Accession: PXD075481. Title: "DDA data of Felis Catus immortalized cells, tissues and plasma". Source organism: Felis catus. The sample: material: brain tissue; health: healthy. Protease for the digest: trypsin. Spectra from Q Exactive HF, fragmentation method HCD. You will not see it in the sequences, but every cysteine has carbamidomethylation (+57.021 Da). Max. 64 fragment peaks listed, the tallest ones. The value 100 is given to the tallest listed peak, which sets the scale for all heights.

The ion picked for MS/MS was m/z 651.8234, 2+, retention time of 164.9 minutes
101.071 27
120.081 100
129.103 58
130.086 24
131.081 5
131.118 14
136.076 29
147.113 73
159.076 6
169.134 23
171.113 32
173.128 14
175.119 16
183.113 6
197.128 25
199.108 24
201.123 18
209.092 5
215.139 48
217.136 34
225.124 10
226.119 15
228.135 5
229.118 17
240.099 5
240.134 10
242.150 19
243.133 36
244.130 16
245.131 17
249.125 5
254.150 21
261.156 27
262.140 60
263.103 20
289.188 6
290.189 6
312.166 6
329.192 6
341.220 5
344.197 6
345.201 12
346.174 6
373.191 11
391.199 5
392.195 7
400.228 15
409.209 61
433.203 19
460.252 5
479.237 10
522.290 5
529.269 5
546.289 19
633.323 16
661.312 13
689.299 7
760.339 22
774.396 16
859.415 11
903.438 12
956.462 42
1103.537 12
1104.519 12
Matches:
* ASLQELDLGDNK (fairly confident)
Modifications: none
Elemental formula: C54H91N15O22
Monoisotopic mass: 1301.6463 Da
Precursor mass error: -10.8 ppm
Protein match: Ribonuclease inhibitor (RNH1, A0ABI7W5Q9)
Protein's organism: Felis catus
Precursor neutral mass: 1301.632 Da
Identified fragments:
| m/z | ion |
|---|---|
| 101.07 | imm(Q) |
| 129.10 | y1-H2O |
| 130.09 | y1-NH3 |
| 131.08 | a2 |
| 147.11 | y1 |
| 159.08 | b2 |
| 244.13 | y2-NH3 |
| 254.15 | b3-H2O |
| 261.16 | y2 |
| 433.20 | y4 |
| 529.27 | b5 |
| 546.29 | y5 |
| 661.31 | y6 |
| 774.40 | y7 |
| 903.44 | y8 |
Apparently also in the isolation window: TPFPVACEAPGR (2+), giving y1 175.12, b2 199.11, y3 329.19, b3 346.17, y4 400.23, y6 689.30, y7 760.34, y9 956.46